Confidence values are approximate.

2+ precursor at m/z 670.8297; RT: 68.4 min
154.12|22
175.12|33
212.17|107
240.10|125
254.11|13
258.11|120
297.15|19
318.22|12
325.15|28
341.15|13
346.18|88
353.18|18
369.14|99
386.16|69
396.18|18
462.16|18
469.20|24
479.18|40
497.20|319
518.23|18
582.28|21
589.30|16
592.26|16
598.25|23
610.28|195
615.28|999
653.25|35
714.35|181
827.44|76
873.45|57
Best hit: QQEQLVPGDNGR, probability 99%
Modified residues: none
Elemental formula: C54H89N19O21
Matched intensity: 82%
Bond coverage: 7 of 11
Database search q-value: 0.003
Protein: NADH:ubiquinone reductase (non-electrogenic) (CHLRE_05g232200v5, A0A2K3DS00)
Protein's organism: Chlamydomonas reinhardtii
Observed mass: 1339.645 Da
Order not fixed by the main ion series: Q1-E3, G8-D9, N10-G11
Peak labels: 175.12 -> y1, 346.18 -> y3, 518.23 -> y5, 615.28 -> y6, 714.35 -> y7, 827.44 -> y8, 386.16 -> b3, 240.10 -> b2-NH3, 369.14 -> b3-NH3, 497.20 -> b4-NH3, 610.28 -> b5-NH3, 258.11 -> internal-QE

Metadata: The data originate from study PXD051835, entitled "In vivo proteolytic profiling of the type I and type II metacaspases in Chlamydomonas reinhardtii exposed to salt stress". The analysed material came from Chlamydomonas reinhardtii. Digestion of the proteins employed trypsin. The instrument was Q Exactive HF.